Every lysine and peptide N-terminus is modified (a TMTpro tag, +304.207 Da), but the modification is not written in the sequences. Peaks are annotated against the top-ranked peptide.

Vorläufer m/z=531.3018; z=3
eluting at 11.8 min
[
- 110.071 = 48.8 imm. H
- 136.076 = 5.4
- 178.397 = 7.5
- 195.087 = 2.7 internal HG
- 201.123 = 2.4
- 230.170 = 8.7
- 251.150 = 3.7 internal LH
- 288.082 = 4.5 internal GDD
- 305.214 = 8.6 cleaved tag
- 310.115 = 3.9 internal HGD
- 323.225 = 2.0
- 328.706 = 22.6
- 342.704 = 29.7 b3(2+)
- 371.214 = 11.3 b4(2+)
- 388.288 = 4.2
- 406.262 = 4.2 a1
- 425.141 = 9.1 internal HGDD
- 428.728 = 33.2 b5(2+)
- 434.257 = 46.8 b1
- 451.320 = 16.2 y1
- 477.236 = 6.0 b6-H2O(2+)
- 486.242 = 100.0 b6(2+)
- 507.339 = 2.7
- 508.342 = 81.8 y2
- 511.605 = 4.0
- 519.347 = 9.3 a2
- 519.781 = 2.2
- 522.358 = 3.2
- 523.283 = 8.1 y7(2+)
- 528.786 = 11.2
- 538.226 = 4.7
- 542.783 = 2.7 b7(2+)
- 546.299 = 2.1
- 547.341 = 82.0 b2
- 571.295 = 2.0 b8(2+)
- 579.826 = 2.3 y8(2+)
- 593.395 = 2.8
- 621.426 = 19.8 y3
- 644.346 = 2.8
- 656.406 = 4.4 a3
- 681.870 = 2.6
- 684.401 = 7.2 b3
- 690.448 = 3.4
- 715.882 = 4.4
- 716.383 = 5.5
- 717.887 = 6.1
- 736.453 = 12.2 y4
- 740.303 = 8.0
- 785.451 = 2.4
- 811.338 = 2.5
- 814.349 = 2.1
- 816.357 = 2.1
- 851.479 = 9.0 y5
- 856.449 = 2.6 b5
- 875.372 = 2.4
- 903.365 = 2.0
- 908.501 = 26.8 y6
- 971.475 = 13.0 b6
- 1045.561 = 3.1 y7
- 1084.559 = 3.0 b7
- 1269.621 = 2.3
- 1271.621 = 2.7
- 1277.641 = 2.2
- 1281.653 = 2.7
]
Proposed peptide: ELHGDDIGK
Estimated confidence: firm, 99%
Calculated monoisotopic mass: 1590.8863 Da | Bonds covered: 8 of 8 | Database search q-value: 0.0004 | Protein match: Sterol 24-C-methyltransferase ERG6 (ERG6, P25087) | Location: 16-24 | Measured neutral mass: 1590.884 Da

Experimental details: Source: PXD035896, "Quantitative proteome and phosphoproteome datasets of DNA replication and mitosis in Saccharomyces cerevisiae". This sample is of Saccharomyces cerevisiae origin. The protease here was trypsin. Which fragmentation method? HCD.